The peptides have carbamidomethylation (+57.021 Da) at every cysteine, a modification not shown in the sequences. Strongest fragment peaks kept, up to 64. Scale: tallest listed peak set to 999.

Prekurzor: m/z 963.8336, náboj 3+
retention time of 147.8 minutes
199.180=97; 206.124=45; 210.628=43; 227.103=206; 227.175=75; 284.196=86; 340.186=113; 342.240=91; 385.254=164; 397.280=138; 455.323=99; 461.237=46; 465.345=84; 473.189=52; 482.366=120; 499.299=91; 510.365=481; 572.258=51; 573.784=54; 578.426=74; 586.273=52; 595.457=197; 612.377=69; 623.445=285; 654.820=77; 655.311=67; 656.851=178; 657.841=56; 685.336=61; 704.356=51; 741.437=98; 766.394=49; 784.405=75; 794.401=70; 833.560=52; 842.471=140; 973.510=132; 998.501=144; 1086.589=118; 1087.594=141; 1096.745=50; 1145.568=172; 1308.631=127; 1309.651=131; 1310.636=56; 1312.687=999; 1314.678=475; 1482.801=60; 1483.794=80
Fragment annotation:
* 385.254 = y(3)
* 499.299 = y(4)
* 612.377 = y(5)
* 842.471 = y(7)
* 973.510 = y(8)
* 1086.589 = y(9)
* 1312.687 = y(11)
* 656.851 = y(11)^2
* 1482.801 = y(13)
* 227.175 = b(2)
* 586.273 = b(5)
* 685.336 = b(6)
* 784.405 = b(7)
* 998.501 = b(9)
* 1145.568 = b(10)
* 1308.631 = b(11)
* 766.394 = b(7)-H2O
* 199.180 = a(2)
* 227.103 = PE internal
* 340.186 = PEI internal
* 461.237 = VVDF internal
* 473.189 = LDDE internal
* 1087.594 = y(9) iso1
* 1483.794 = y(13) iso1
Possible identities:
#1 ILDDEVVVDFYVAVPEIMTELNPLR - near certain
Mods: none; Molecular formula: C132H209N29O41S; Monoisotopic mass: 2888.4881 Da; Error: -3.2 ppm; Intensity explained: 53%; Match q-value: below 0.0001; Observed mass: 2888.479 Da; Stretches of unproven order: D3-E5, V8-D9, A13-V14, P15-E16, T19-E20, P23-R25

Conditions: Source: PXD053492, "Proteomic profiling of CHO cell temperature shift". The sample comes from Cricetulus griseus. Experimental condition: strain: CHO-K1 (monoclonal antibody producing); material: cells; medium: SFM-II; treatment: 37 °C (no shift). Cleaved with trypsin. The measurements used Orbitrap Eclipse as the mass spectrometer and HCD for fragmentation.